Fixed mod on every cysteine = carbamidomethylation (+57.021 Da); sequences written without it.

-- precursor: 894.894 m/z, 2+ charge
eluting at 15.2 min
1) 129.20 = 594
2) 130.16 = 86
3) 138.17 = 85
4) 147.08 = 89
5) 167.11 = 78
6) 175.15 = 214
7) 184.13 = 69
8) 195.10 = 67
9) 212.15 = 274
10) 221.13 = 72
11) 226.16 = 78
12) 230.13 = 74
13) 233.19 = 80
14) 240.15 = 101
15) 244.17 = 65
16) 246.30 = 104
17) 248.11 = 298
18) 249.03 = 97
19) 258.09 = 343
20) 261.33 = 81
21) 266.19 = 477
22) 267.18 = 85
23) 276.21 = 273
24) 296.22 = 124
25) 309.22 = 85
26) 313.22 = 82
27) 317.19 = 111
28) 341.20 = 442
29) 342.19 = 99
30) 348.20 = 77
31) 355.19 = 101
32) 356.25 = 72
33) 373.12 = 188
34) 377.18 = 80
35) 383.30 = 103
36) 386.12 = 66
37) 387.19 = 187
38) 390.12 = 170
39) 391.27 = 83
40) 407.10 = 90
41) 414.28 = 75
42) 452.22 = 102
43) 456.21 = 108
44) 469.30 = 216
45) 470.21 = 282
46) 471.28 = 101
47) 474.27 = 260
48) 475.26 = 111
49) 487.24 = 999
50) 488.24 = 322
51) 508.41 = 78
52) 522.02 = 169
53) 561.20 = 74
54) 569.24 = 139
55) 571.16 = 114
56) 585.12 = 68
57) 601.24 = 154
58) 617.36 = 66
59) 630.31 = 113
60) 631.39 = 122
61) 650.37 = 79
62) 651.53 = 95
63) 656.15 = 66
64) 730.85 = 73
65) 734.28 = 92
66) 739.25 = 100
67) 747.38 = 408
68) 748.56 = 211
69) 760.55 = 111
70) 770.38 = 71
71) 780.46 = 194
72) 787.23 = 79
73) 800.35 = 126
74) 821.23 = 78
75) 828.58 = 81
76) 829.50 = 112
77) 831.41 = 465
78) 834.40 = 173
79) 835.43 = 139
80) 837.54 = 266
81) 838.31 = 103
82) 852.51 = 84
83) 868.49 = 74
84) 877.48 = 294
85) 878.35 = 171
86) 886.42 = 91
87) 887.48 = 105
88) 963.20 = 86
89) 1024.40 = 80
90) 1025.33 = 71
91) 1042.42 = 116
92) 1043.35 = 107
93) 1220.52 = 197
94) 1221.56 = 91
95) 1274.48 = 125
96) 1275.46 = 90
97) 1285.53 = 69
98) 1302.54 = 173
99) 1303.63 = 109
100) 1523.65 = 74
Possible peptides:
  HKSESPCESPYPNEK 0.99
Chemical formula: C75H113N21O28S; Monoisotopic mass: 1787.7785 Da; Matched intensity: 39%; Organism: Homo sapiens; Neutral mass: 1787.773 Da
What each peak is:
y1-H2O: 129.20
y1: 147.08
b2-H2O: 248.11
y2-H2O: 258.09
b2: 266.19
y2: 276.21
y3: 390.12
y4-NH3: 470.21
y4-NH3 M+1: 471.28
y4: 487.24
y4 M+1: 488.24
b5: 569.24
y5: 650.37
y6: 747.38
y6 M+1: 748.56
y7: 834.40
b9-H2O: 1024.40
b9: 1042.42
y10: 1220.52
y10 M+1: 1221.56
b11-NH3: 1285.53
b11: 1302.54
b11 M+1: 1303.63
y13: 1523.65

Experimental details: The origin of the sample is Homo sapiens. Recorded for this sample: run type: fraction series; strain: HCCLM3; material: cultured cells; health: hepatocellular carcinoma; medium: DMEM with 10% fetal bovine serum; extract: whole-cell lysate tryptic peptides, high-pH reversed-phase fractionated; fraction: 1. The enzyme used for digestion was trypsin. Which instrument and fragmentation? Q Exactive HF and HCD. MS2 resolution: low (0.5 m/z tolerance).